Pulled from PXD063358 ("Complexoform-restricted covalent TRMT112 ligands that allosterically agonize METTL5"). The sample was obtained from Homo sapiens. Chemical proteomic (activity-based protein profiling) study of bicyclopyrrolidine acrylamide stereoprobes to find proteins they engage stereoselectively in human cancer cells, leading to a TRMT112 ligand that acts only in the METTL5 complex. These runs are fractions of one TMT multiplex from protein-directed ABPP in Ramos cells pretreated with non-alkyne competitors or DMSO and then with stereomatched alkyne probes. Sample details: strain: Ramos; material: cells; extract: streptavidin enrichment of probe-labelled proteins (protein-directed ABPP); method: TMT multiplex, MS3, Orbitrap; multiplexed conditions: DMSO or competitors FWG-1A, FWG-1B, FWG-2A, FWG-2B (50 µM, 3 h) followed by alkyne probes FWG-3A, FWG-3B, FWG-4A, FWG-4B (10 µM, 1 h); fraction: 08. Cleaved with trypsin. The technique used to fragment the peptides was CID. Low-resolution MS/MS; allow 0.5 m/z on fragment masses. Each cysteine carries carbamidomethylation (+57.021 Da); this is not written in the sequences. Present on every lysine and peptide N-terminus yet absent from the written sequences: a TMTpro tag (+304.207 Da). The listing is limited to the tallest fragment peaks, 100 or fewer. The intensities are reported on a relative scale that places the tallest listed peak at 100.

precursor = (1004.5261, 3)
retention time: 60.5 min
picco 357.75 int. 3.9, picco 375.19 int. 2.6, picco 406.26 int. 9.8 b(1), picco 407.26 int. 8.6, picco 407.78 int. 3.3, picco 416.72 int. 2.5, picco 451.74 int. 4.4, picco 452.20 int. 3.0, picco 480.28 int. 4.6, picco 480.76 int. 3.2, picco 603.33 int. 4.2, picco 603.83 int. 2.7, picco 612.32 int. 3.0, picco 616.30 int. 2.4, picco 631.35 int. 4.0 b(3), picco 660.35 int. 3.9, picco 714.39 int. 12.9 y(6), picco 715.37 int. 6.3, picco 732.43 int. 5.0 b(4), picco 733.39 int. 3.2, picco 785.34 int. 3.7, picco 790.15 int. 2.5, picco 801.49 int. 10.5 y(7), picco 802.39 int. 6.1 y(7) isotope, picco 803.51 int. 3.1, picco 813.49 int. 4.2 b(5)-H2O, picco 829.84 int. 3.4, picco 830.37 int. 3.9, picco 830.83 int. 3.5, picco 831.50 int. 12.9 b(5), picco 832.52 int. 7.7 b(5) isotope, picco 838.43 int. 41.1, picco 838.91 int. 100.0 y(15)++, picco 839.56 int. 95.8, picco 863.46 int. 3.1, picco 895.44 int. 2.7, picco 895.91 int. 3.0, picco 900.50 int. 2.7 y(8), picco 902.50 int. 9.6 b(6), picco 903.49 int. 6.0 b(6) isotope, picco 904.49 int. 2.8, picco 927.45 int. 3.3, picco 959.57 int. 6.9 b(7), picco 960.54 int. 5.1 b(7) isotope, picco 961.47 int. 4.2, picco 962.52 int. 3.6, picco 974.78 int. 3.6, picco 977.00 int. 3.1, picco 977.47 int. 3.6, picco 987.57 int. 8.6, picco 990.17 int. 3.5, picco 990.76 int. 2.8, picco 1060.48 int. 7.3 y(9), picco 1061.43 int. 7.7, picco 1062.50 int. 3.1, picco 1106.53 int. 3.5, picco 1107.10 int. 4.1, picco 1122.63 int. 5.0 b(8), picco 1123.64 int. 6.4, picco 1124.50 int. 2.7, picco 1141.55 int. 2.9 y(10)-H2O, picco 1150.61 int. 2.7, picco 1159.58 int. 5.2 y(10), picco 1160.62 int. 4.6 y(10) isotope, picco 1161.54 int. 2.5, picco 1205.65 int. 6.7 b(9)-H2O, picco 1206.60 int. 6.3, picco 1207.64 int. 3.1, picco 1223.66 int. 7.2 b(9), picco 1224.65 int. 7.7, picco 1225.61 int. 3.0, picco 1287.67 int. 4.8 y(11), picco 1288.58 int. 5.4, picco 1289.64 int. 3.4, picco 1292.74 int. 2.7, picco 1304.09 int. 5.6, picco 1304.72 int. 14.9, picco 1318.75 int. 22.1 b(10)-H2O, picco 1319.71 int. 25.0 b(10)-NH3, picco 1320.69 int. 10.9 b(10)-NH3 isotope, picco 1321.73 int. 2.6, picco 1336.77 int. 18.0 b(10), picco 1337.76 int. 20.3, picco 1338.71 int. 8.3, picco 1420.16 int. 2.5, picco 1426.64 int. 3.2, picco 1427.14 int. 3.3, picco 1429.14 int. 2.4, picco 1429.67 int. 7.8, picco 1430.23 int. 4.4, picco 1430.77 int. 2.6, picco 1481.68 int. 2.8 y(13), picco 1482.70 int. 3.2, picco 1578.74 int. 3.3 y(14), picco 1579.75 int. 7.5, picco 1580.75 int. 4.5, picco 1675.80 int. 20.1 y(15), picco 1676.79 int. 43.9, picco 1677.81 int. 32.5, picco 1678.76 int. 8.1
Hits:
1. TPQTVAGYTIPPGHQVCVSPTVNQR (0.99)
Elemental formula: C125[13C]7H212N36[15N]2O40S | Calculated monoisotopic mass: 3010.5619 Da | Precursor error: -1.8 ppm | Explained intensity: 41% | Bonds covered: 17 of 24 | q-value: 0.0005 | From protein: Lanosterol 14-alpha demethylase (CYP51A1, Q16850) | Position in protein: 392-416 | Measured neutral mass: 3010.556 Da | Order not fixed by the main ion series: P2-Q3, G13-H14, P20-R25